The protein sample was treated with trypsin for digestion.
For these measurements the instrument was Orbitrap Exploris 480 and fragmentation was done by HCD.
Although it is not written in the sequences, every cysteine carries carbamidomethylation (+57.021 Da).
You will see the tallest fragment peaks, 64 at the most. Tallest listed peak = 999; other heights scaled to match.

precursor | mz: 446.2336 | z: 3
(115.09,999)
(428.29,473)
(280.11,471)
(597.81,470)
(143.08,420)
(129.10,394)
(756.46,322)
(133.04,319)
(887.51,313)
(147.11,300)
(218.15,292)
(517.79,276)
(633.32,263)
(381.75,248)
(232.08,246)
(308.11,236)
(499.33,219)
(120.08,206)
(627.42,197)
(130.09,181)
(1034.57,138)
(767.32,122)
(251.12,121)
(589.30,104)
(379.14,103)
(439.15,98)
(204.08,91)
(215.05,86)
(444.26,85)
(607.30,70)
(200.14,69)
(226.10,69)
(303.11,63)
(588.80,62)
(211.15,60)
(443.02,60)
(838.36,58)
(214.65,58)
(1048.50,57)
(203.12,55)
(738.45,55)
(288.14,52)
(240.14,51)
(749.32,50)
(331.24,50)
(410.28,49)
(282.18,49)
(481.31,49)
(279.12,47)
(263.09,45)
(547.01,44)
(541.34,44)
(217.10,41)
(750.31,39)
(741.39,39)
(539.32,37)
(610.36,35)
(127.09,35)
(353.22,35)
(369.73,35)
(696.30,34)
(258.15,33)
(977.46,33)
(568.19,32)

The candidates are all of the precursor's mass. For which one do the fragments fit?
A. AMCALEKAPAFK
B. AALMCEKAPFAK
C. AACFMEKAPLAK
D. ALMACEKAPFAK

C - AACFMEKAPLAK. Matched b and y fragment ions: 2 for A, 5 for B, 17 for C and 3 for D.

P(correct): 0.99
Peak assignments: a2 (115.09); imm F (120.08); y1-H2O (129.10); y1-NH3 (130.09); imm C(cam) (133.04); b2 (143.08); y1 (147.11); y2-H2O (200.14); internal-AC-CO (204.08); internal-PL (211.15); y4²⁺ (214.65); y2 (218.15); internal-AC (232.08); internal-EK-H2O (240.14); internal-FM-CO (251.12); internal-EK (258.15); internal-FM (279.12); internal-CF-CO (280.11); internal-APL (282.18); b3 (303.11); internal-CF (308.11); y3 (331.24); internal-APLA (353.22); y7-H2O²⁺ (369.73); internal-ACF (379.14); y4-H2O (410.28); y4 (428.29); internal-CFM (439.15); y8²⁺ (444.26); y5 (499.33); y9²⁺ (517.79); internal-CFME (568.19); y10-H2O²⁺ (588.80); y10-NH3²⁺ (589.30); y10²⁺ (597.81); y6 (627.42); y11²⁺ (633.32); y7-H2O (738.45); y7 (756.46); b7 (838.36); y8 (887.51); y9 (1034.57)